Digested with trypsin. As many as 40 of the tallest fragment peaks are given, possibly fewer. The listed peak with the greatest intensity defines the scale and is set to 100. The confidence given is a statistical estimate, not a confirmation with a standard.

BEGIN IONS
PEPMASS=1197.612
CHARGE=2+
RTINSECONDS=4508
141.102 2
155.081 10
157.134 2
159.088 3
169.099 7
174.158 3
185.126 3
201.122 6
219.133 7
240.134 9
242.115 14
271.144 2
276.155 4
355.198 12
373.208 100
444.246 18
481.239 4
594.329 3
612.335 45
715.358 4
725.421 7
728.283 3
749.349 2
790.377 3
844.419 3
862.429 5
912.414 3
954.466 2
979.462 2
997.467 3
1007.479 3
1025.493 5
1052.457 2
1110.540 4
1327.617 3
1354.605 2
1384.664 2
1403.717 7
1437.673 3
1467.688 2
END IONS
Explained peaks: y2 +SL at 219.133 | y3 +G at 276.155 | y4 +P at 373.208 | y5 +A at 444.246 | y7 +PA at 612.335 | y8 +L at 725.421 | b2 +AI at 185.126 | b8 at 715.358 | b9 +F at 862.429 | b10 +Y at 1025.493 | b13 +SNT at 1327.617 | y2-H2O at 201.122 | y4-H2O at 355.198 | y7-H2O at 594.329 | b9-H2O at 844.419 | b10-H2O at 1007.479 | b15-H2O at 1437.673 | a2 at 157.134 | int PA-CO at 141.102 | int PG at 155.081 | int PA at 169.099 | int PAA at 240.134 | int PGS at 242.115 | int PAAPGS at 481.239
Peptide matches: {"AIISGSADFYSNTGALTLPAAPGSL": "99%"}
Modified residues: none; Chemical formula: C107H168N26O36; Share of listed intensity explained: 86%; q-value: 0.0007; Specificity: one end was not made by the enzyme; Residues whose order the peaks leave open: A1-I2, I3-D8, S11-T13, G14-T17, P19-A20, S24-L25